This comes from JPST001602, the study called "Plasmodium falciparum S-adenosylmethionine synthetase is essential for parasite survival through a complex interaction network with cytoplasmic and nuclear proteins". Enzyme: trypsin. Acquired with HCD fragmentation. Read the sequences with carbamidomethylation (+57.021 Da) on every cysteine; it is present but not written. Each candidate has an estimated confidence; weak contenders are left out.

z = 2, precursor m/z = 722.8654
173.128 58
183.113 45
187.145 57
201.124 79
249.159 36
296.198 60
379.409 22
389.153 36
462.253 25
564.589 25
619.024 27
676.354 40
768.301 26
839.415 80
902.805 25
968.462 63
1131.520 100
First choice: VTIYEYDVDLSK (confident)
Monoisotopic mass: 1443.7133 Da
Order not fixed by the main ion series: V1-T2, D7-V8, D9-K12
Fragment matches:
173.128 58 a2
183.113 45 b2-H2O
187.145 57 ?
201.124 79 b2
249.159 36 ?
296.198 60 b3-H2O
379.409 22 ?
389.153 36 ?
462.253 25 y4
564.589 25 ?
619.024 27 ?
676.354 40 y6
768.301 26 ?
839.415 80 y7
902.805 25 ?
968.462 63 y8
1131.520 100 y9